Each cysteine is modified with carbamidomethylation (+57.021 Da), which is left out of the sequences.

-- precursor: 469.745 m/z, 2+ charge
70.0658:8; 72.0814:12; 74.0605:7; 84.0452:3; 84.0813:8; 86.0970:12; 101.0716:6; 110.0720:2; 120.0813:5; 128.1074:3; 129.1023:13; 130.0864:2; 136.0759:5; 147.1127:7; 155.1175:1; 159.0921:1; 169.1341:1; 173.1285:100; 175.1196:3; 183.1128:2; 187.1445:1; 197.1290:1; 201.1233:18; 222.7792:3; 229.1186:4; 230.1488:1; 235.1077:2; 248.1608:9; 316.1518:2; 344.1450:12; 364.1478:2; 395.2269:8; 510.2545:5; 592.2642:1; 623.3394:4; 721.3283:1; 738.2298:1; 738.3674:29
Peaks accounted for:
y1+	147.1127
y2+	248.1608
y3+	395.2269
y4+	510.2545
y5+	623.3394
y6+	738.3674
b2+	201.1233
b3+	316.1518
y1-H2O+	129.1023
y1-NH3+	130.0864
y2-H2O+	230.1488
b2-H2O+	183.1128
a1+	74.0605
a2+	173.1285
internal DI	229.1186
internal DID	344.1450
internal DFT	364.1478
immonium V	72.0814
immonium K-NH3	84.0813
immonium L/I	86.0970
immonium F	120.0813
Top hit: TVDIDFTK
Confidence in the match: 0.99
PTMs: none
Calculated mass: 937.4757 Da
Matched intensity: 85%
Bonds covered: 6 of 7
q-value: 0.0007
Measured neutral mass: 937.475 Da
Stretches of unproven order: T1-V2

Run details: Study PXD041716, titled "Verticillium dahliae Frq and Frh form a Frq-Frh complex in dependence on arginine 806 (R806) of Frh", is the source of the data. Taxonomy: Verticillium dahliae JR2. Sample details: strain: JR2; material: mycelium; medium: simulated xylem medium; time: 2 days; extract: GFP pull-down eluate. Peptides were generated by digestion with trypsin. Instrument used: Q Exactive HF. Fragments with a clear isotope pattern were recalculated as singly charged ions.